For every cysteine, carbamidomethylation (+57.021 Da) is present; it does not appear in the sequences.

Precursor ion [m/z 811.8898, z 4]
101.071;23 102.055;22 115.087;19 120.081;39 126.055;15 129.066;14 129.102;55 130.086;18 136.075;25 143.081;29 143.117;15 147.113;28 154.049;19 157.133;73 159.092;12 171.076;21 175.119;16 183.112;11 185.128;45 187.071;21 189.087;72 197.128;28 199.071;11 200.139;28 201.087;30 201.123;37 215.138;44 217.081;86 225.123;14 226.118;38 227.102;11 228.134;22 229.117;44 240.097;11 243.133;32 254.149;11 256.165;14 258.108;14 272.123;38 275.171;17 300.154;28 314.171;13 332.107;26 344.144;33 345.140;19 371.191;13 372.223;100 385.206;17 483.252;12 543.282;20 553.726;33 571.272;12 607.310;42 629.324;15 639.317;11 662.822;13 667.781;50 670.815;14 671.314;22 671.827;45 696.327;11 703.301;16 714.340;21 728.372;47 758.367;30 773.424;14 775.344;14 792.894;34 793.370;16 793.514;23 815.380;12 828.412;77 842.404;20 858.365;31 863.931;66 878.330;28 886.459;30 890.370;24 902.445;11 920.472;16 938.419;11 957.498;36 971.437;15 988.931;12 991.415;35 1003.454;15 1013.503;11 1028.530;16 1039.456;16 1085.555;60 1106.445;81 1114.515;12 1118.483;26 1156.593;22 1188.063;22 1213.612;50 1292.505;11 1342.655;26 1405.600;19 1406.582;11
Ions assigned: y1+ (147.113), y2+ (275.171), y3+ (372.223), y5+ (629.324), y6+ (758.367), y7+ (886.459), y8+ (957.498), y9+ (1028.530), y10+ (1085.555), y10++ (543.282), y11+ (1156.593), y12+ (1213.612), y12++ (607.310), y13+ (1342.655), y13++ (671.827), y14++ (728.372), y15++ (792.894), y16++ (828.412), y17++ (863.931), y18++ (920.472), y20++ (1013.503), b2+ (217.081), b3+ (332.107), b8+ (878.330), b9+ (991.415), b10+ (1106.445), b10++ (553.726), b12++ (667.781), b13+ (1405.600), b13++ (703.301), y1-H2O+ (129.102), y1-NH3+ (130.086), y4-H2O+ (483.252), y13-H2O++ (662.822), b2-H2O+ (199.071), a2+ (189.087), internal AA-CO (115.087), internal GA (129.066), internal AA (143.081), internal AL-CO (157.133), internal AL (185.128), internal DA (187.071), internal AK (200.139), internal AE (201.087), internal DI-CO (201.123), internal EI-CO (215.138), internal EI-H2O (225.123), internal PQ (226.118), internal EP (227.102), internal DI (229.117), internal EQ-H2O (240.097), internal EI (243.133), internal ALA (256.165), internal EQ (258.108), internal AAE (272.123), internal LDA (300.154), internal AEI (314.171), internal DDI (344.144), internal DALA (371.191), internal LAAE (385.206), immonium Q (101.071), immonium E (102.055)
Suggested sequence: SEDSTKDDIDLDALAAEIEGAGAAKEQEPQK (prob. 99%)
Molecular formula: C134H218N36O57
Error: +1.1 ppm
Backbone bonds with an ion: 24 of 30

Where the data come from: Organism: Homo sapiens. Experimental condition: strain: SW480; material: cells; extract: cytoplasmic fraction; treatment: KP772; method: shotgun LC-MS/MS, Q Exactive. Proteins were proteolysed with trypsin. How were the ions fragmented? By HCD.